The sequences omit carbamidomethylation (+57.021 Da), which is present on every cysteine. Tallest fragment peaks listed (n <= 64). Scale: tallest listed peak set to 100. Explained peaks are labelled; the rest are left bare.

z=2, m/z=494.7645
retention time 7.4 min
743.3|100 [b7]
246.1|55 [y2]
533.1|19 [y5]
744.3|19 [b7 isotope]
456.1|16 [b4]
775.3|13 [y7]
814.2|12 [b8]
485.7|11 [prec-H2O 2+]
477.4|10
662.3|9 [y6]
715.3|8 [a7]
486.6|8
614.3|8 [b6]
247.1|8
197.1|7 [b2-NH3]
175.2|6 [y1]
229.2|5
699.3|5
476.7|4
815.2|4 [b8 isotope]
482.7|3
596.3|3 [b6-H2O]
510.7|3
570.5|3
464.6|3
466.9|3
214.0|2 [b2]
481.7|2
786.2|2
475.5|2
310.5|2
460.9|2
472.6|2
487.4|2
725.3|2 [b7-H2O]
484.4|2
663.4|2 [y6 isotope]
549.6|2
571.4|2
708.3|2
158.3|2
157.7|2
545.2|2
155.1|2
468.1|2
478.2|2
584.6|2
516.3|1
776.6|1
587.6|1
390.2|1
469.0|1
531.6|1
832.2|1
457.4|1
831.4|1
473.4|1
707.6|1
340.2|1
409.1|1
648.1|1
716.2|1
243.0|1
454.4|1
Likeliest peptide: GRIEGTEAR (99%)
Monoisotopic mass: 987.5098 Da | Precursor mass error: +4.7 ppm | Explained intensity: 73% | Backbone bonds with an ion: 6 of 8 | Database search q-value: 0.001 | Protein's organism: Trichococcus patagoniensis | Observed mass: 987.514 Da | Residues whose order the peaks leave open: G1-R2, G5-T6

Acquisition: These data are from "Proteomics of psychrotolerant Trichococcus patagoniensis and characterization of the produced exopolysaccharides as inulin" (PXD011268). The sample material stems from Trichococcus patagoniensis. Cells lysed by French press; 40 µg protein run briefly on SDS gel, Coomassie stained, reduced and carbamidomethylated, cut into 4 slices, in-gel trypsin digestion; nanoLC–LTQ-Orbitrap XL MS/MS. Sample conditions: strain: DSM 18806T; material: cells; treatment: growth at 0 °C; extract: French press lysate, in-gel tryptic digest; fraction: gel slice b. Digested with trypsin. The fragmentation method was CID. The fragment scans are low resolution (about ±0.5 m/z).